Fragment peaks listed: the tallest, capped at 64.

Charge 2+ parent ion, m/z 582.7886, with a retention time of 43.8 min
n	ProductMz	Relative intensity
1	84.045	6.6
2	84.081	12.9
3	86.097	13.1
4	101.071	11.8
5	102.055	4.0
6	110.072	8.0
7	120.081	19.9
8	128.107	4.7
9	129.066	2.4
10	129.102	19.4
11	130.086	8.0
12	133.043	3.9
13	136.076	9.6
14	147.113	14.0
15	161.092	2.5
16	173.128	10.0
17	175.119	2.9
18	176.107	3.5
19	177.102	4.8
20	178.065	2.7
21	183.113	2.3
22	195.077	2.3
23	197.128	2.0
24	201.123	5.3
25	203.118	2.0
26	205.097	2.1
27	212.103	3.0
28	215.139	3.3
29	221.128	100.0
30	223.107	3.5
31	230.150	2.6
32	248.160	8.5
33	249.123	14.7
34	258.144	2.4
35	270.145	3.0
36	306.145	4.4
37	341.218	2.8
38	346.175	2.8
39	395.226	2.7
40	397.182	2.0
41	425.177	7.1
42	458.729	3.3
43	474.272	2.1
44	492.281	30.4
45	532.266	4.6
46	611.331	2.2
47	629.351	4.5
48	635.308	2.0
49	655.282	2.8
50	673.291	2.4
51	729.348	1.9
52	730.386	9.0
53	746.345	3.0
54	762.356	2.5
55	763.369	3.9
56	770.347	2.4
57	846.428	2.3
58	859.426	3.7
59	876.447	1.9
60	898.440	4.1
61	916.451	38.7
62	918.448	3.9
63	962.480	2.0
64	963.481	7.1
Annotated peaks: 84.045 [E-H2O immonium], 84.081 [K-NH3 immonium], 102.055 [E immonium], 110.072 [H immonium], 120.081 [F immonium], 129.102 [y1-H2O], 130.086 [y1-NH3], 147.113 [y1], 177.102 [int FG-CO], 205.097 [int FG], 221.128 [a2], 230.150 [y2-H2O], 248.160 [y2], 249.123 [b2], 306.145 [b3], 346.175 [int PFT], 395.226 [y3], 425.177 [int GETH], 458.729 [y8 2+], 474.272 [y4-H2O], 492.281 [y4], 532.266 [y9 2+], 611.331 [y5-H2O], 655.282 [b6-H2O], 673.291 [b6], 730.386 [y6], 770.347 [b7], 859.426 [y7], 898.440 [y8-H2O], 916.451 [y8]
Peptide call: TFGETHPFTK (confidence 0.99)
Modified residues: none; Formula: C54H77N13O16; Monoisotopic mass: 1163.5611 Da; Share of listed intensity explained: 72%; Bonds covered: 8 of 9; Measured neutral mass: 1163.563 Da; Order not shown by the fragments: T5-H6

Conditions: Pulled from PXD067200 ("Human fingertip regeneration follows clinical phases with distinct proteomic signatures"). The specimen is from Homo sapiens. Wound fluid proteins separated by gel; gel regions excised, reduced, alkylated, in-gel trypsin digested; retention time peptide standards spiked; nano-LC with trap column, 90 min gradient; Q Exactive HF data-dependent acquisition, label-free. Proteins were digested with trypsin. Spectra were acquired on Q Exactive HF.